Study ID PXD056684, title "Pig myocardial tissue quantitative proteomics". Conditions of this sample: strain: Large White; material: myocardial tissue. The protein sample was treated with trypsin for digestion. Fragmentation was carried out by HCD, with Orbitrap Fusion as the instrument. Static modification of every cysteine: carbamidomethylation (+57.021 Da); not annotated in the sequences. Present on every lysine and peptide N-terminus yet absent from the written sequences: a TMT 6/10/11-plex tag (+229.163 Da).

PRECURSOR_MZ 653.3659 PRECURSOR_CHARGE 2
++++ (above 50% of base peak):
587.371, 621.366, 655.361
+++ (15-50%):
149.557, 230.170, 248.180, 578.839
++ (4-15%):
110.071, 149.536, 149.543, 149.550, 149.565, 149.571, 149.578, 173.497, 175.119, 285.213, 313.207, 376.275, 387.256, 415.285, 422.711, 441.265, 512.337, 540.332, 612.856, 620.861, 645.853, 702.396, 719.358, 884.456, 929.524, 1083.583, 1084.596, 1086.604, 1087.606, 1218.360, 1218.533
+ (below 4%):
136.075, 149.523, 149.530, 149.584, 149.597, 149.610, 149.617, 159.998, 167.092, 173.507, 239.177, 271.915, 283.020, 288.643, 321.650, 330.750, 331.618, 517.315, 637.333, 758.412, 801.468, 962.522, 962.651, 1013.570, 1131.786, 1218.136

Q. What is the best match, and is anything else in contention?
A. M[+15.9949]QVDPNK (prob. 0.98)

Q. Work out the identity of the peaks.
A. intact tag = 230.170; y(1) = 376.275; b(2)-CH4SO = 441.265; b(3)-CH4SO = 540.332; y(3) = 587.371; parent-CH4SO++ = 621.366; b(4)-CH4SO = 655.361; y(4) = 702.396; b(4) = 719.358; y(5) = 801.468; y(6) = 929.524

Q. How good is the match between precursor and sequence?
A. The theoretical m/z is 653.3655, which gives an error of +0.6 ppm.

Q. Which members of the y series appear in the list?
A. y1, y3, y4, y5 and y6.

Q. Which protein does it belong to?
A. Solute carrier family 25 member 3 (SLC25A3, A0A287BGP7), residues 138 to 144; the same sequence is also encoded elsewhere (other genes: 7).